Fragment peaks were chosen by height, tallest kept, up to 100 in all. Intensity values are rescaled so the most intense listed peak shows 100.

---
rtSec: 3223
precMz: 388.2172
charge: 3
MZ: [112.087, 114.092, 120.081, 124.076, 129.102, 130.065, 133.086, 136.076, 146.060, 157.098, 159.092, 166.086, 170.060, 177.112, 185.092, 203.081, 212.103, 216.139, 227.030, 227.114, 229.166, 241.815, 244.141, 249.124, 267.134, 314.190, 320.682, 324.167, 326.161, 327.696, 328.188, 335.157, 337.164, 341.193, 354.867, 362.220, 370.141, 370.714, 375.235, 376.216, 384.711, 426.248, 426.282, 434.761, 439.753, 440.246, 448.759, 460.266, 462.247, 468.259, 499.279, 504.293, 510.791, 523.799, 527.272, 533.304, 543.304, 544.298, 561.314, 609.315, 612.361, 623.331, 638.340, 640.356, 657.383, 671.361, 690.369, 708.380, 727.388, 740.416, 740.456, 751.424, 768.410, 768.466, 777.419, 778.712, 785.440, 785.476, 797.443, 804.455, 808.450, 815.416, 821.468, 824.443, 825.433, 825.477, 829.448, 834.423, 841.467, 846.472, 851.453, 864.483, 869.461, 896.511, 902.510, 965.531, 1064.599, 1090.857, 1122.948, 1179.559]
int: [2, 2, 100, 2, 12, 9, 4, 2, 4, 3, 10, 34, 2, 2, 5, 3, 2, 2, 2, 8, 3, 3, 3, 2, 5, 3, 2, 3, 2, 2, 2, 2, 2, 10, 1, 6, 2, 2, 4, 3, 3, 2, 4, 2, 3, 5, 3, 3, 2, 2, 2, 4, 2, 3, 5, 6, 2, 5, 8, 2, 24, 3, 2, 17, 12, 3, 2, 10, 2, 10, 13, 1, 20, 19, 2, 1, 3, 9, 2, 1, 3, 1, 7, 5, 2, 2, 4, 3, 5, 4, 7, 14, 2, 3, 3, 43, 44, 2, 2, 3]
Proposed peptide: no reliable match
Precursor neutral mass: 1161.630 Da

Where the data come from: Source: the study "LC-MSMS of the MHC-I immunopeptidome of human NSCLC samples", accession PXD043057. Sample: Homo sapiens. Conditions of this sample: material: lung tumor tissue; clinical group: non-small cell lung carcinoma; extract: MHC class I immunoprecipitation (W6/32), eluted peptides. Which protease was used? None; the peptides were measured undigested. Mass spectrometer used: orbitrap.